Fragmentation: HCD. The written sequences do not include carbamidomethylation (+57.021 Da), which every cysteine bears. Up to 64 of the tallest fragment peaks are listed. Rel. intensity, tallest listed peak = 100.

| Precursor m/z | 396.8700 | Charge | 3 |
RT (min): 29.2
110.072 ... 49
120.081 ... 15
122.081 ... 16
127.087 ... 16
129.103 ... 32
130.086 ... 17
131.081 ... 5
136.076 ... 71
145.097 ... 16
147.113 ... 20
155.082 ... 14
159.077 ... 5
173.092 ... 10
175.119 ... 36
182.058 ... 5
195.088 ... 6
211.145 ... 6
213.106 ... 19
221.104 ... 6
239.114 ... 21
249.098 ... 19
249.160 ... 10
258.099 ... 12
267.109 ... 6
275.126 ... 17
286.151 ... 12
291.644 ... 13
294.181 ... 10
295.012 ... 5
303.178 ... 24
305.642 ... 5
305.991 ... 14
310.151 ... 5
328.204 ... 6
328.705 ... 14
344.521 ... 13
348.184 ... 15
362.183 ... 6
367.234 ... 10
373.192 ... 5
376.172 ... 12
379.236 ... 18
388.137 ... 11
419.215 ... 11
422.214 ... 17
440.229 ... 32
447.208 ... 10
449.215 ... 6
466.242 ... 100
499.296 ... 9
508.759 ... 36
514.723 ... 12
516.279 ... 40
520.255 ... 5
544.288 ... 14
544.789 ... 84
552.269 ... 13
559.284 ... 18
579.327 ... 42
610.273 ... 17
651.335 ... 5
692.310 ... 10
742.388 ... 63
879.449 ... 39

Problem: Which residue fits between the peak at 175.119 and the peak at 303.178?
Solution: The gap amounts to 128.059; the matching residue is glutamine (Q) at residue mass 128.059.

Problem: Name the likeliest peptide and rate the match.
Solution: ATHHYLYQR
How sure: almost certain
Next best: nothing close

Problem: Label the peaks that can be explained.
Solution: immonium H (110.072) | immonium Y (136.076) | a2 (145.097) | b2-H2O (155.082) | b2 (173.092) | y1 (175.119) | int TH-H2O (221.104) | int TH (239.114) | int HH (275.126) | y2-NH3 (286.151) | y2 (303.178) | b5++ (305.642) | b3 (310.151) | b6++ (362.183) | y8+++ (373.192) | int THH (376.172) | a4 (419.215) | y6++ (440.229) | b4 (447.208) | y3-NH3 (449.215) | y3 (466.242) | y7++ (508.759) | y8++ (559.284) | y4 (579.327) | b5 (610.273) | y5 (742.388) | y6 (879.449)